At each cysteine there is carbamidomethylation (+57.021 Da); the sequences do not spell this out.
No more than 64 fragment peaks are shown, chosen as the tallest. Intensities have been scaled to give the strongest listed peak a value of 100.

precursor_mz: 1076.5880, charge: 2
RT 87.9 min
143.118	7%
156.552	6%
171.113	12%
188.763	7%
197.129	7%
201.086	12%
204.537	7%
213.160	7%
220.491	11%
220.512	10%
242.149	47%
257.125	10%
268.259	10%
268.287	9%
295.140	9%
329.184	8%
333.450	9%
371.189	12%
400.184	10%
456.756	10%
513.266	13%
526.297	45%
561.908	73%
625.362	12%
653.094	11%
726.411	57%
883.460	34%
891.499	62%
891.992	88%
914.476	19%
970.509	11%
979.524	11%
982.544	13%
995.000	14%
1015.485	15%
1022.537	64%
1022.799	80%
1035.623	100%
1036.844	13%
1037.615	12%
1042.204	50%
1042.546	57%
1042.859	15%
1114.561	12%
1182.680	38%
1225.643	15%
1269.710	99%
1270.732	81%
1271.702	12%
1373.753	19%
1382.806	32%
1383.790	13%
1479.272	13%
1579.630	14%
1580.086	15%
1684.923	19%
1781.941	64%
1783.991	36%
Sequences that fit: {"GLAEPSTNISFPLVTVHLEK": "99%"}
Mods: none | Formula: C98H158N24O30 | Explained intensity: 39% | From protein: Leucine-rich PPR motif-containing protein, mitochondrial (LRPPRC, P42704) | Residues: 816-835
Ions assigned:
mz,ion
143.118,a2
171.113,b2
242.149,b3
329.184,int TNI
371.189,b4
400.184,int PSTN
513.266,int PSTNI
526.297,y4
625.362,y5
726.411,y6
883.460,b9
891.499,y16^2+
982.544,y18-18^2+
1035.623,y9
1182.680,y10
1269.710,y11
1382.806,y12
1684.923,y15

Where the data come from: Organism: Homo sapiens. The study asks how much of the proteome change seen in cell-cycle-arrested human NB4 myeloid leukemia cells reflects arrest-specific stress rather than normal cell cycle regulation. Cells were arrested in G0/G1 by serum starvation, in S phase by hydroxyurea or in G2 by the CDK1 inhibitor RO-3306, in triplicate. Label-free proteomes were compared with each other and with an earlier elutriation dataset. Sample conditions: strain: NB4; material: cells; medium: RPMI-1640; method: label-free nanoLC-MS/MS, Q Exactive, Top10 HCD. Which fragmentation method? HCD.